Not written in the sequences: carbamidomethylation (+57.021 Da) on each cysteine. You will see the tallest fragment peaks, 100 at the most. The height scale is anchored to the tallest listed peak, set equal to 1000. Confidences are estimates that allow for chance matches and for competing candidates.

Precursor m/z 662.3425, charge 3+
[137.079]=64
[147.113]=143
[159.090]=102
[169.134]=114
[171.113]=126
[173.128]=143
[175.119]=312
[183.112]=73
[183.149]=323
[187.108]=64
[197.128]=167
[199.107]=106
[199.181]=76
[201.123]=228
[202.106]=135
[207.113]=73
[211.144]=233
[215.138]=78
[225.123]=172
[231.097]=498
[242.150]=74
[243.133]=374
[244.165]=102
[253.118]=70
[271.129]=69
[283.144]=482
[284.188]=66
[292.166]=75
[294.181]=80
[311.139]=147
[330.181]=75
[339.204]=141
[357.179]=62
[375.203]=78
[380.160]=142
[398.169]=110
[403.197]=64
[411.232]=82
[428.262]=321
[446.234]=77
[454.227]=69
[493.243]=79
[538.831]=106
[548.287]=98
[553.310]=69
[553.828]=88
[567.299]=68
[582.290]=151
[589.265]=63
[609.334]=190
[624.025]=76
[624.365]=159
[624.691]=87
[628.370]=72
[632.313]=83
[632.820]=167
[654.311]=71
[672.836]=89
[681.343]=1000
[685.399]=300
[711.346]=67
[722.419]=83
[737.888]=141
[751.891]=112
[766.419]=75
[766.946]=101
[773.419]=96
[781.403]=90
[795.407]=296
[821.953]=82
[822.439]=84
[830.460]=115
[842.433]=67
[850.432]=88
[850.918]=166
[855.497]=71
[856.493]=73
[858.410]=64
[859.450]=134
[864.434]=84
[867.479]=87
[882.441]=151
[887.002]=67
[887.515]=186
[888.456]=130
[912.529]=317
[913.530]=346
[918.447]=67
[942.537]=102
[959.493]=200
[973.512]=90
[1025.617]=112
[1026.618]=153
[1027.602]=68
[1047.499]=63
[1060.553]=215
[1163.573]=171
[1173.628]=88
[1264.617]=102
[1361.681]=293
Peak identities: {"175.119": "y1", "773.419": "y6", "888.456": "y7", "959.493": "y8", "1163.573": "y10", "582.290": "y10(2+)", "1264.617": "y11", "632.820": "y11(2+)", "1361.681": "y12", "681.343": "y12(2+)", "737.888": "y13(2+)", "311.139": "b2", "398.169": "b3", "822.439": "b7", "672.836": "y12-NH3(2+)", "380.160": "b3-H2O", "493.243": "b4-H2O", "283.144": "a2", "357.179": "int(ENI)", "403.197": "int(PTGF)", "589.265": "int(PTGFAD)"}
Possible identities:
#1 YFSLIPTGFADENINKR (confidence 0.99)
PTMs: none
Calculated mass: 1984.0054 Da
Precursor mass error: +0.1 ppm
Explained intensity: 29%
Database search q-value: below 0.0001
Organism: Mus musculus
Neutral mass: 1984.006 Da
Stretches of unproven order: Y1-F2, G8-F9, E12-K16

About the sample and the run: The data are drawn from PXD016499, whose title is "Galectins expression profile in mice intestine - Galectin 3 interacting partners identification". Organism(s): Mus musculus. The sample: strain: C57BL/6; material: jejunum enterocytes. Digestion enzyme: trypsin. Fragmentation mode: HCD.